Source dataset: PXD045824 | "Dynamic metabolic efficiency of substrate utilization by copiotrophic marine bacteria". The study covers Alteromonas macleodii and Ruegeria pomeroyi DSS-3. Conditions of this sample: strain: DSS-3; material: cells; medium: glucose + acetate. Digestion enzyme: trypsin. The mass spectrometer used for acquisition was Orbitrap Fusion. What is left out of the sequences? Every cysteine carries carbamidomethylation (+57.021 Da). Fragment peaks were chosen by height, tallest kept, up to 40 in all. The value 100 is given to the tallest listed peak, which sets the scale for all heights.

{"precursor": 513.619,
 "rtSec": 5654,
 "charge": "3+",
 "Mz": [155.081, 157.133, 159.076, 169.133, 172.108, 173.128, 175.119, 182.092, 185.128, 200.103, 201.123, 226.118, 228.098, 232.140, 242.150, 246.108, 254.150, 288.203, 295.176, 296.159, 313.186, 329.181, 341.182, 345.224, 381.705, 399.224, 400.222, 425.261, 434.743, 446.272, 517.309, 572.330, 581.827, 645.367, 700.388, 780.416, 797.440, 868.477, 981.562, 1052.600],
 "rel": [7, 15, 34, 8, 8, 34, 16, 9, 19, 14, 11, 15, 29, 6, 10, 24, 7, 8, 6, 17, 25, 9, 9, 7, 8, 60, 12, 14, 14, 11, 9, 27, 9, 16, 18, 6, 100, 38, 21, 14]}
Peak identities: 157.133 internal-AL-CO, 159.076 b2, 172.108 internal-QA-CO, 173.128 internal-SL-CO, 175.119 y1, 185.128 internal-AL, 200.103 internal-QA, 201.123 internal-SL, 226.118 internal-PQ, 228.098 b3-H2O, 242.150 internal-LQ, 246.108 b3, 288.203 y2, 313.186 internal-LQA, 329.181 internal-SLQ, 341.182 b4-H2O, 399.224 y6 2+, 400.222 internal-ASLQ, 425.261 y3, 434.743 y7 2+, 572.330 y4, 700.388 y5, 780.416 y6-NH3, 797.440 y6, 868.477 y7, 981.562 y8, 1052.600 y9
Best candidate: SASLQALAPQFHLR, 99%
Mods: none
Molecular formula: C69H111N21O19
Monoisotopic mass: 1537.8365 Da
Share of listed intensity explained: 84%
Bond coverage: 11 of 13
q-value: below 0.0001
Organism: Ruegeria pomeroyi
Precursor neutral mass: 1537.835 Da